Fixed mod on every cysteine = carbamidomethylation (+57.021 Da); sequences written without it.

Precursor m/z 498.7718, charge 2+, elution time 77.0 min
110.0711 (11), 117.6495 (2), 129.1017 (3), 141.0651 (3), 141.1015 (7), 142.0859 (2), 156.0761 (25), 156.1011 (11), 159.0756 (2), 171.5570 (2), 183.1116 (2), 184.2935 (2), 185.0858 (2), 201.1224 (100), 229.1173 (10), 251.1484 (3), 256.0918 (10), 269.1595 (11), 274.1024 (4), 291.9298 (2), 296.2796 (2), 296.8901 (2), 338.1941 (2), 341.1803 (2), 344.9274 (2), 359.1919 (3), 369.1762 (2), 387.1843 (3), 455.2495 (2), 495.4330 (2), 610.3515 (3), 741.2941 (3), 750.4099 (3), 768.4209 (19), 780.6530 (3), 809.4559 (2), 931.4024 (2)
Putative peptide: DIGTDIILH
P(correct): 98%
Mods: none
Theoretical neutral mass: 995.5288 Da
Error: +0.3 ppm
Explained intensity: 78%
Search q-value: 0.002
Measured neutral mass: 995.529 Da
Specificity: one end was not made by the enzyme
Order taken from the database: D1-I2, G3-T4, D5-I7
Identified fragments: y1 at 156.0761 | y2 at 269.1595 | y5 at 610.3515 | y7 at 768.4209 | b2 at 229.1173 | b4 at 387.1843 | y2-H2O at 251.1484 | y7-H2O at 750.4099 | b4-H2O at 369.1762 | a2 at 201.1224 | a4 at 359.1919 | int. GT-H2O at 141.0651 | int. GT at 159.0756 | int. GTD-H2O at 256.0918 | int. GTD at 274.1024 | H immonium at 110.0711

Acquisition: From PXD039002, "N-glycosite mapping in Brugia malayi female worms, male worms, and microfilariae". The sample was obtained from Brugia malayi. Conditions of this sample: material: whole worms; time: adult female; treatment: PNGase F deglycosylation in 18O water; extract: total tryptic peptides (no enrichment). Proteins were subjected to digestion with trypsin. Fragmentation was carried out by HCD, with Q Exactive as the instrument.